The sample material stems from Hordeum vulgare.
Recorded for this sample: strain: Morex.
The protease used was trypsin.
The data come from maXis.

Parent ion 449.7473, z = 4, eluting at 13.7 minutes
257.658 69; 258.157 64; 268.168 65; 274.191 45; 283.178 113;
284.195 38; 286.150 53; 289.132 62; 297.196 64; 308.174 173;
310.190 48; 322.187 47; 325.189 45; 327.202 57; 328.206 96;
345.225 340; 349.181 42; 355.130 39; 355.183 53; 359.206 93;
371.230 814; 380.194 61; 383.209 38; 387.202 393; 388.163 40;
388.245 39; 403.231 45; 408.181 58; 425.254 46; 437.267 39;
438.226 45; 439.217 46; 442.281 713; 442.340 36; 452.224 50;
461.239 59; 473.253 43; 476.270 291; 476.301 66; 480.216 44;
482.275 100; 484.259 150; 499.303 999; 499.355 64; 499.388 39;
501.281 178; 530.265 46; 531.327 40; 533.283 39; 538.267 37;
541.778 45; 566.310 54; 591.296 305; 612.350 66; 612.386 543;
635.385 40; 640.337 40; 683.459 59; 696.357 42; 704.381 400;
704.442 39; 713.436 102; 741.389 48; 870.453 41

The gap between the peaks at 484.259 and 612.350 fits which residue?
The distance between the peaks is 128.091, which fits the residue mass of lysine (K), 128.095.

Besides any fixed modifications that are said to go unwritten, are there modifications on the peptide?
Negative.

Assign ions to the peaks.
258.157 is b2 | 268.168 is int LGP | 274.191 is y2 | 325.189 is int GPAV | 345.225 is y3 | 359.206 is a3 | 371.230 is int VTLG | 383.209 is int REP | 387.202 is b3 | 425.254 is y4-NH3 | 442.281 is y4 | 482.275 is y5-NH3 | 484.259 is b4 | 499.303 is y5 | 612.350 is b5 | 612.386 is y6 | 640.337 is b11-H2O²⁺ | 713.436 is y7 | 741.389 is b6

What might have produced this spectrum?
TREPKEENVTLGPAVR
Chance of being right: 0.90
Next best: n/a

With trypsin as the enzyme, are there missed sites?
Total missed: 2 (after R2 and K5).